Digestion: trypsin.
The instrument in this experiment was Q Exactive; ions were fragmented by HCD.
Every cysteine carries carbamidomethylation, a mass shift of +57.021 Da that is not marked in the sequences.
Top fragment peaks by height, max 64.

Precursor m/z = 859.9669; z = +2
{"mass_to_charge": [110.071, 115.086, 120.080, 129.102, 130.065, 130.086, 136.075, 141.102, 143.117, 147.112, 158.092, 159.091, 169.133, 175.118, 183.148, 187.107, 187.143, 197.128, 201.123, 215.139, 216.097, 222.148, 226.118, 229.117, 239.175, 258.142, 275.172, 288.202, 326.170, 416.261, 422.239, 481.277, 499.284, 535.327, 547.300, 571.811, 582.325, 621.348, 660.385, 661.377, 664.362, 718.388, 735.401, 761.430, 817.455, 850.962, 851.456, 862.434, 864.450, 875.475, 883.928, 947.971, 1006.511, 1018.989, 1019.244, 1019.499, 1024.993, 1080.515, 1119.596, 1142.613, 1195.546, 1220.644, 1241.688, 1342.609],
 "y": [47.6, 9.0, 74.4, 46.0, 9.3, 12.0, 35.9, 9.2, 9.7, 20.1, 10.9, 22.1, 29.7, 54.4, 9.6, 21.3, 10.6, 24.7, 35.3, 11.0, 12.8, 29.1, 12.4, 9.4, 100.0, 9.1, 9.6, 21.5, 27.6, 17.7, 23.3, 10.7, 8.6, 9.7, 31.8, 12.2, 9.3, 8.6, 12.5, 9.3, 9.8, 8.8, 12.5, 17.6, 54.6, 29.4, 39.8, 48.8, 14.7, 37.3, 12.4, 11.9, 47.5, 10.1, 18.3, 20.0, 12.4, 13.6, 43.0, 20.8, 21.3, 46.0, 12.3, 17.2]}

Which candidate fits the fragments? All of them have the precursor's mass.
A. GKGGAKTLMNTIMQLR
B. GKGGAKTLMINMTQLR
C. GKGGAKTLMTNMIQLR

A - GKGGAKTLMNTIMQLR.

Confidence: 95%
Peak assignments: 175.118: y1 | 1006.511: y8 | 1220.644: y10 | 1119.596: y9 | 851.456: prec-NH3²⁺ | 875.475: y7 | 547.300: y4 | 850.962: prec-H2O²⁺ | 288.202: y2 | 416.261: y3 | 761.430: y6 | 660.385: y5 | 226.118: b3-NH3 | 158.092: y1-NH3